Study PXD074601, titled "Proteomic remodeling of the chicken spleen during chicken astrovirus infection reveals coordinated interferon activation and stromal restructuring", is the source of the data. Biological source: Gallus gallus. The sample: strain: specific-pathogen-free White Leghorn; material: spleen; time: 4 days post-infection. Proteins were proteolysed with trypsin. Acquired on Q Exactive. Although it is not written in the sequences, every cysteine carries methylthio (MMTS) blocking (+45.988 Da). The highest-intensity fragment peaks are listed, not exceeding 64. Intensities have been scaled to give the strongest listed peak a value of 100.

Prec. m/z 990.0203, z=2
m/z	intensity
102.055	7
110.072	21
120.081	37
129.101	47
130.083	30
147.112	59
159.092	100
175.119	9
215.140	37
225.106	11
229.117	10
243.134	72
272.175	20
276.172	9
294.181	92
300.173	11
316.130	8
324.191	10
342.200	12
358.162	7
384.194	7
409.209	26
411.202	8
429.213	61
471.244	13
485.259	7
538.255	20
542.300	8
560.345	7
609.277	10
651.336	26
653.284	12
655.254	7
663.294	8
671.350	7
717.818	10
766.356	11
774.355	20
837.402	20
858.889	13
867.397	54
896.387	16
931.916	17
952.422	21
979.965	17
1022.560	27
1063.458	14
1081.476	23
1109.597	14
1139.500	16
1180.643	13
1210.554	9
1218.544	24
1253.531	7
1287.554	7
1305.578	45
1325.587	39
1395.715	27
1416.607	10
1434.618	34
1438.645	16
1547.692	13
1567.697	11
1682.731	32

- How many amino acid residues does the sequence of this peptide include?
  18 amino acid residues.

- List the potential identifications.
  ELVELSQASPHDISNVLK
Match probability: 0.90
Could also be: none close

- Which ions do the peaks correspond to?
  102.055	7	a1
110.072	21	Imm-H
120.081	37	unknown
129.101	47	y1-18
130.083	30	unknown
147.112	59	y1
159.092	100	unknown
175.119	9	unknown
215.140	37	a2
225.106	11	unknown
229.117	10	unknown
243.134	72	b2
272.175	20	unknown
276.172	9	unknown
294.181	92	unknown
300.173	11	unknown
316.130	8	unknown
324.191	10	b3-18
342.200	12	b3
358.162	7	unknown
384.194	7	unknown
409.209	26	unknown
411.202	8	unknown
429.213	61	unknown
471.244	13	b4
485.259	7	unknown
538.255	20	unknown
542.300	8	unknown
560.345	7	y5
609.277	10	unknown
651.336	26	unknown
653.284	12	unknown
655.254	7	unknown
663.294	8	unknown
671.350	7	b6
717.818	10	unknown
766.356	11	unknown
774.355	20	unknown
837.402	20	unknown
858.889	13	unknown
867.397	54	unknown
896.387	16	unknown
931.916	17	unknown
952.422	21	unknown
979.965	17	unknown
1022.560	27	y9
1063.458	14	unknown
1081.476	23	unknown
1109.597	14	y10
1139.500	16	unknown
1180.643	13	y11
1210.554	9	unknown
1218.544	24	unknown
1253.531	7	unknown
1287.554	7	unknown
1305.578	45	unknown
1325.587	39	unknown
1395.715	27	y13
1416.607	10	unknown
1434.618	34	unknown
1438.645	16	unknown
1547.692	13	unknown
1567.697	11	unknown
1682.731	32	unknown